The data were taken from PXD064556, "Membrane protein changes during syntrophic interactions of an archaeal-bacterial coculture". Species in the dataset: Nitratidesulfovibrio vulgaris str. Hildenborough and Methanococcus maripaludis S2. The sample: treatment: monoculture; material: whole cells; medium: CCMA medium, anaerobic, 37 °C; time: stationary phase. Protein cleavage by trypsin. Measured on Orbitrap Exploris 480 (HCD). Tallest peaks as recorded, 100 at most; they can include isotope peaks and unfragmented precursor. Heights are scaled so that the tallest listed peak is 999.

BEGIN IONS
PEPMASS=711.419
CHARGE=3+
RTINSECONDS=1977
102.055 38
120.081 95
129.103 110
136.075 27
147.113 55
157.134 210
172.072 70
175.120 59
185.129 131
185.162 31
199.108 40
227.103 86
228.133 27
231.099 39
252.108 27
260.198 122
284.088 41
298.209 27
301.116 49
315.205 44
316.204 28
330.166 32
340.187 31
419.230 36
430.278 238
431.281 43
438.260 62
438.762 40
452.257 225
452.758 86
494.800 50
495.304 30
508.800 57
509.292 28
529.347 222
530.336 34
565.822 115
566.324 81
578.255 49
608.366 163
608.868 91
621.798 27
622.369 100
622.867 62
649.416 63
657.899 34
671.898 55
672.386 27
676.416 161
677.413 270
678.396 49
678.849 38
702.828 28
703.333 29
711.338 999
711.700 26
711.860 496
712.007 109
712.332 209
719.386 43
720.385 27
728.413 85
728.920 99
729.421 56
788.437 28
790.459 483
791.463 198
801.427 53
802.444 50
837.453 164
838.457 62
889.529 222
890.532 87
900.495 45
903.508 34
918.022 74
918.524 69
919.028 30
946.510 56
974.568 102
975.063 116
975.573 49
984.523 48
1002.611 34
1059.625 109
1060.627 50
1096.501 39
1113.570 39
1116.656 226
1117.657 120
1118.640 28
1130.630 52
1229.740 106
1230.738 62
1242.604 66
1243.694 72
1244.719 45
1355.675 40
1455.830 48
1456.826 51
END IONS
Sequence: ALLKNHPEIGGLVNFVGVVR
Probability correct: 99%
Mods: none
Monoisotopic mass: 2131.2266 Da
Explained intensity: 54%
Backbone bonds with an ion: 13 of 19
Protein: Molybdopterin biosynthesis MoaE (moaE, Q6LXW1)
Stretches of unproven order: A1-L2, K4-H6, P7-E8, G17-V19
Ions assigned:
- 102.055: imm E
- 120.081: imm F
- 157.134: a2+
- 175.120: y1+
- 185.129: b2+
- 199.108: int. PE-CO
- 227.103: int. PE
- 228.133: int. IGG
- 252.108: int. NH
- 298.209: b3+
- 340.187: int. PEI
- 430.278: y4+
- 431.281: y4+ isotope
- 452.257: b8++
- 452.758: b8++ isotope
- 508.800: b9++
- 529.347: y5+
- 565.822: b11++
- 566.324: b11++ isotope
- 622.369: b12++
- 622.867: b12++ isotope
- 649.416: a6+
- 671.898: b13++
- 676.416: y6+
- 677.413: b6+
- 728.920: b14++
- 729.421: b14++ isotope
- 788.437: y15-NH3++
- 790.459: y7+
- 791.463: y7+ isotope
- 889.529: y8+
- 890.532: y8+ isotope
- 903.508: b8+
- 918.022: y17++
- 918.524: y17++ isotope
- 919.028: y17++ 2nd isotope
- 974.568: y18++
- 975.063: y18++ isotope
- 975.573: y18++ 2nd isotope
- 1002.611: y9+
- 1059.625: y10+
- 1060.627: y10+ isotope
- 1116.656: y11+
- 1117.657: y11+ isotope
- 1130.630: b11+
- 1229.740: y12+
- 1230.738: y12+ isotope
- 1455.830: y14+
- 1456.826: b14+
Likely interfering peptide: GNEM[Oxidation]TEVIEEFPHLDDIK, charge 3, m/z 711.34; its peaks: y1+ 147.113, b2+ 172.072, y2+ 260.198, b3+ 301.116, y7+ 837.453, y8+ 984.523, y10+ 1242.604